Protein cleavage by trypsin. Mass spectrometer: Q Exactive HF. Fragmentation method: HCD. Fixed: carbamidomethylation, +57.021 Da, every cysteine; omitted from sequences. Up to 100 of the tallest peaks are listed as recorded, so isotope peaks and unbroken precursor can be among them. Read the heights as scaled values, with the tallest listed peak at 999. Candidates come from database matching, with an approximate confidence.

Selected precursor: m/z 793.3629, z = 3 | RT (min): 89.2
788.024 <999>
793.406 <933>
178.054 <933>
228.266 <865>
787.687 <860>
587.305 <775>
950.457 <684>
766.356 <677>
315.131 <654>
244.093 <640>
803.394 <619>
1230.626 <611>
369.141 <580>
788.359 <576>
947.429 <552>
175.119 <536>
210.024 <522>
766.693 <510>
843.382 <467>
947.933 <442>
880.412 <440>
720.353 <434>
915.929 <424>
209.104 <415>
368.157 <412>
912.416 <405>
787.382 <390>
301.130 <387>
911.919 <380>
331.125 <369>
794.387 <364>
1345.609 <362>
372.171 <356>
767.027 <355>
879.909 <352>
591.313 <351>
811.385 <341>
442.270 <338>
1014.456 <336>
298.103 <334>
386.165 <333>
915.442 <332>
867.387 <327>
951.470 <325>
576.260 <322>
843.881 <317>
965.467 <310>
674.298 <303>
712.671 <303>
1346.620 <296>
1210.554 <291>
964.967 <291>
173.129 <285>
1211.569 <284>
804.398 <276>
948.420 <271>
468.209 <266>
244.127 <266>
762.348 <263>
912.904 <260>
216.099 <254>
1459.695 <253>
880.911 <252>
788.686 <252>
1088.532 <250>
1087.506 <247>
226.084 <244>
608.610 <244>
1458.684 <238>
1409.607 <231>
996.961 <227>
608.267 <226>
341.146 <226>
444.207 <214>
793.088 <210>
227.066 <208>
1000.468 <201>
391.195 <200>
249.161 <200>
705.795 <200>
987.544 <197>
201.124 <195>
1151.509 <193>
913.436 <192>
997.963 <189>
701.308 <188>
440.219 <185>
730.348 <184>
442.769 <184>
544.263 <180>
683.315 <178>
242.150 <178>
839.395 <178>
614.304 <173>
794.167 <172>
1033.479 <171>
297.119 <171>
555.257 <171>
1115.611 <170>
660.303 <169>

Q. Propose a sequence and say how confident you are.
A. QDAAVAHYIEEHFM(ox)ESLSER (very strong, 99%)

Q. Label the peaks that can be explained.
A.
* 788.02 = parent-NH3³⁺ 13C
* 787.69 = parent-NH3³⁺
* 950.46 = y8-CH4SO
* 315.13 = b3
* 244.09 = b2
* 803.39 = y7-CH4SO
* 369.14 = b4-NH3
* 788.36 = parent-NH3³⁺ 13C2
* 947.43 = y15²⁺
* 175.12 = y1
* 843.38 = y13²⁺
* 947.93 = y15²⁺ 13C
* 880.41 = y14-CH4SO²⁺ 13C
* 720.35 = y6
* 368.16 = b4-H2O
* 912.42 = y14²⁺ 13C
* 911.92 = y14²⁺
* 1345.61 = y11-CH4SO
* 879.91 = y14-CH4SO²⁺
* 591.31 = y5
* 811.39 = y13-CH4SO²⁺
* 1014.46 = y8
* 298.10 = b3-NH3
* 386.17 = b4
* 867.39 = y7
* 576.26 = y9²⁺
* 843.88 = y13²⁺ 13C
* 965.47 = y16-CH4SO²⁺ 13C
* 674.30 = b12-NH3²⁺
* 1346.62 = y11-CH4SO 13C
* 1210.55 = b11-NH3
* 964.97 = y16-CH4SO²⁺
* 804.40 = y7-CH4SO 13C
* 468.21 = b5-NH3
* 244.13 = y4-NH3²⁺
* 216.10 = a2
* 1459.70 = y12-CH4SO 13C
* 880.91 = y14-CH4SO²⁺ 13C2
* 226.08 = b2-H2O
* 1458.68 = y12-CH4SO
* 1409.61 = y11
* 996.96 = y16²⁺
* 227.07 = b2-NH3
* 391.20 = y3
* 1151.51 = y9
* 544.26 = y9-CH4SO²⁺
* 242.15 = internal-AAV
* 297.12 = b3-H2O

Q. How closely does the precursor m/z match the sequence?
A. The m/z should be 793.3621 in theory, so the error is +1.0 ppm.

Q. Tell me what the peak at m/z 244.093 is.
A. Peak m/z 244.093 -> b2: the first 2 residues (QD), charge 1+.

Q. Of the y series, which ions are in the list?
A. y1, y3, y5, y6, y7, y8, y9, y11, y13, y14, y15 and y16.

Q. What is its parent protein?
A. Ferritin (LOC112462124, A0A6J1QM27, Temnothorax curvispinosus), residues 167 to 186; the same sequence is also encoded elsewhere (other genes: 1).